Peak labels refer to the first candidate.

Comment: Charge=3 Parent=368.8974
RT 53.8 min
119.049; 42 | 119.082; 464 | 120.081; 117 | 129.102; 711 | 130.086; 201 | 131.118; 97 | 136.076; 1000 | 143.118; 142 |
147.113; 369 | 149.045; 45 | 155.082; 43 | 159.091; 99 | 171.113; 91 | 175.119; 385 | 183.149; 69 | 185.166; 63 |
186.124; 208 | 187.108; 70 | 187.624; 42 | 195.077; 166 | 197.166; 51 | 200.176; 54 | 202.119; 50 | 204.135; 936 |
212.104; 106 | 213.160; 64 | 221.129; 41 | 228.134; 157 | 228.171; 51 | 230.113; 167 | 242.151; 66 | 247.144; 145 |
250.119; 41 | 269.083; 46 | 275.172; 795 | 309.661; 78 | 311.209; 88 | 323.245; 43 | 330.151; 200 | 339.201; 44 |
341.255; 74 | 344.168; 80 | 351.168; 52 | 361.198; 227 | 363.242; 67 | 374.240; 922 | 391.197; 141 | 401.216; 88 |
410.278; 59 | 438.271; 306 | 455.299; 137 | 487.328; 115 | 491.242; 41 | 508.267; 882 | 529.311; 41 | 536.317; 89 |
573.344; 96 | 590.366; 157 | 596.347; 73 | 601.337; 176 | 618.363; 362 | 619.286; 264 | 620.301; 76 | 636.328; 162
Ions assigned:
* 147.113 = y1 +K
* 204.135 = y2 +G
* 275.172 = y3 +A
* 374.240 = y4 +V
* 187.624 = y4^2
* 487.328 = y5 +I
* 228.171 = b2 +KV
* 341.255 = b3 +L
* 455.299 = b4 +N
* 618.363 = b5 +Y
* 129.102 = y1-H2O
* 130.086 = y1-NH3
* 186.124 = y2-H2O
* 187.108 = y2-NH3
* 323.245 = b3-H2O
* 438.271 = b4-NH3
* 601.337 = b5-NH3
* 200.176 = a2
* 590.366 = a5
* 143.118 = internal-VA-CO
* 171.113 = internal-VA
* 185.166 = internal-VL-CO
* 213.160 = internal-VL
* 228.134 = internal-LN
* 391.197 = internal-LNY
* 136.076 = Y immonium
Interpretation: KVLNYIVAGK
Match confidence: 99%
Mass error: +0.1 ppm | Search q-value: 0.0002 | Species: Bombyx mori | Observed mass: 1103.670 Da

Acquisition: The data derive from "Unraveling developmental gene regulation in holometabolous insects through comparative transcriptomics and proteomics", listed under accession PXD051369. Organism of origin: Bombyx mori. Sample details: material: whole animal; time: egg, freshly laid (white); stage: egg. Enzymatic digestion was performed using trypsin. Fragmentation by HCD; spectra measured on Orbitrap Exploris 480.